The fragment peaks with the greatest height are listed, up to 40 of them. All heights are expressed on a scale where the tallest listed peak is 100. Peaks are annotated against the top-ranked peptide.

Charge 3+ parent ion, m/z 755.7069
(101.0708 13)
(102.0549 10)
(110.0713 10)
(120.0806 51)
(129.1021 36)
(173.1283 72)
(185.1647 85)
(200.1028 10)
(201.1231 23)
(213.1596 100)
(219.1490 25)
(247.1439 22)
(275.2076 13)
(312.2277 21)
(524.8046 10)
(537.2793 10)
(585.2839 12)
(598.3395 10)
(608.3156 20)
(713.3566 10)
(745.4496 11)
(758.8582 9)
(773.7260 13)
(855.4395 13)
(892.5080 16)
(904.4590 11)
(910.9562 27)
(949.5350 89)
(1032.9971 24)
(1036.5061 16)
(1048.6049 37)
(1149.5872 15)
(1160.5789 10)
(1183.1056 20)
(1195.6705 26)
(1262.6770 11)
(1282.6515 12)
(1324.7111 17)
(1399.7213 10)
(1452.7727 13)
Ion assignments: 537.2793 -> y5; 608.3156 -> y6 +A; 1036.5061 -> y10; 1149.5872 -> y11 +I; 1262.6770 -> y12 +L; 1399.7213 -> y13 +H; 1032.9971 -> y19++; 201.1231 -> b2 +SL; 173.1283 -> a2; 102.0549 -> immonium E; 110.0713 -> immonium H; 120.0806 -> immonium F
Peptide matches:
- SLCDAYNVHLIADEIATGFGR (confidence 90%)
PTMs: none; Elemental formula: C99H153N27O32S; Calculated mass: 2264.0896 Da; Error: +4.1 ppm; Bonds covered: 7 of 20; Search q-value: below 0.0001; Species: Akkermansia muciniphila; Order taken from the database: S1-L2, C3-V8, A12-I15, T17-R21
Another precursor seems to contribute: VLVFAQGDAAKAAQEAGAEFVGFEDLIKK, charge 4, m/z 756.41; its peaks: 213.1596 -> b2; 275.2076 -> y2; 312.2277 -> b3; 745.4496 -> y6; 949.5350 -> y8; 1048.6049 -> y9; 1195.6705 -> y10; 1324.7111 -> y11; 1452.7727 -> y13

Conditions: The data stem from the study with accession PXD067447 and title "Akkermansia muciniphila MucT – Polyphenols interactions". Sample: Akkermansia muciniphila ATCC BAA-835. Sample conditions: strain: MucT (ATCC BAA-835); material: cells; medium: basal medium; treatment: vehicle control; time: 12 h. Digestion protease: trypsin. Spectra were acquired by HCD fragmentation; the instrument was Orbitrap Exploris 480.